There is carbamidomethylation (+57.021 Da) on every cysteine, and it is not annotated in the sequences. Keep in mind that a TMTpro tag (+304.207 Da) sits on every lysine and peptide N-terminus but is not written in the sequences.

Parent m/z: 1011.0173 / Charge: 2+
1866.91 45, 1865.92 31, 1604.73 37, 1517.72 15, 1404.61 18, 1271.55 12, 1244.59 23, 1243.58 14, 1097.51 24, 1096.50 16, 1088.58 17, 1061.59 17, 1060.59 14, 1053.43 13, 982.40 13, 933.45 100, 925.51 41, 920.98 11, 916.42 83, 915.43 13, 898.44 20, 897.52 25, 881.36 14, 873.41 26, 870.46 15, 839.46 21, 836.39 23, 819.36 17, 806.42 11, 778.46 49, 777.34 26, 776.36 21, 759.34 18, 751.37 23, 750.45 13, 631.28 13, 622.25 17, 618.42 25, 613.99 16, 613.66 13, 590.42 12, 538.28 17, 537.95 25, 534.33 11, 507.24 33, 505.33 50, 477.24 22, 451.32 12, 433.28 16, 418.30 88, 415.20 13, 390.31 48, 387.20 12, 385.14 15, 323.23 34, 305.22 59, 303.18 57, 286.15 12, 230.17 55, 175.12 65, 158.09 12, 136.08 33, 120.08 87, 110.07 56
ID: LSLCFYPPGYSEQR
Probability correct: 99%
Mods: only the fixed ones | Molecular formula: C86[13C]7H138N20[15N]2O26S | Calculated monoisotopic mass: 2020.0049 Da | Mass error: +7.5 ppm | Explained intensity: 53% | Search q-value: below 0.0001 | Protein match: Guanine nucleotide-binding protein-like 1 (Gnl1, P36916) | Location: 514-527 | Protein's organism: Mus musculus | Measured neutral mass: 2020.020 Da
Marked peaks:
m/z 175.12: y1
m/z 303.18: y2
m/z 836.39: y7
m/z 933.45: y8
m/z 1096.50: y9
m/z 1243.58: y10
m/z 418.30: b1
m/z 505.33: b2
m/z 618.42: b3
m/z 925.51: b5
m/z 1088.58: b6
m/z 158.09: y1-NH3
m/z 286.15: y2-NH3
m/z 415.20: y3-NH3
m/z 819.36: y7-NH3
m/z 915.43: y8-H2O
m/z 916.42: y8-NH3
m/z 390.31: a1
m/z 590.42: a3
m/z 897.52: a5
m/z 1060.59: a6
m/z 631.28: internal-PPGYSE
m/z 120.08: imm. F
m/z 136.08: imm. Y
m/z 305.22: whole tag
m/z 1061.59: a6 M+1

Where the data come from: organism=Mus musculus. Sample conditions: material: medial prefrontal cortex. Digestion: trypsin. MS/MS acquired on Orbitrap Fusion Lumos.